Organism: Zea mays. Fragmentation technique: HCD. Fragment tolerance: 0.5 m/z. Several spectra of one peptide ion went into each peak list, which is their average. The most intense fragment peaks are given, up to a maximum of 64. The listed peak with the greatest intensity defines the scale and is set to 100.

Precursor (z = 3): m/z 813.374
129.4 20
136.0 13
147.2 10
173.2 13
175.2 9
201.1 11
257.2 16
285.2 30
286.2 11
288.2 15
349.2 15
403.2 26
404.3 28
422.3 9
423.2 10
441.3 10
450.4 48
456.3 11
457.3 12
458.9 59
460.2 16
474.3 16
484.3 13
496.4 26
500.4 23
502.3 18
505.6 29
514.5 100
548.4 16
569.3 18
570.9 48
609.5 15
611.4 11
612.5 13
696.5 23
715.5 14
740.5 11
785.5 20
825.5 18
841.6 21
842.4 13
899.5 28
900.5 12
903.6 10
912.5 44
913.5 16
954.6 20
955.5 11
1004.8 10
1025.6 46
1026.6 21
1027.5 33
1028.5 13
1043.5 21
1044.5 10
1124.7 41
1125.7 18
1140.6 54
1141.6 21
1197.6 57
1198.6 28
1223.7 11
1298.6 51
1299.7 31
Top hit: HFHFSENQLTGPMSESLFSDK
Est. probability: 99%
Formula: C108H156N28O35S | Explained intensity: 54% | Bonds covered: 15 of 20
Assignments: [(147.2, "y1"), (175.2, "y3 2+"), (257.2, "a2"), (285.2, "b2"), (349.2, "y3"), (422.3, "b3"), (450.4, "b7 2+"), (496.4, "y4"), (514.5, "b8 2+"), (569.3, "b4"), (570.9, "y10 2+ or b9 2+"), (609.5, "y5"), (612.5, "b10-H2O 2+"), (696.5, "y6"), (785.5, "b6"), (825.5, "y7"), (899.5, "b7"), (900.5, "b7 isotope"), (912.5, "y8"), (913.5, "y8 isotope"), (1027.5, "b8"), (1028.5, "b8 isotope"), (1043.5, "y9"), (1044.5, "y9 isotope"), (1140.6, "y10 or b9"), (1197.6, "y11"), (1198.6, "y11 isotope"), (1298.6, "y12 or b11")]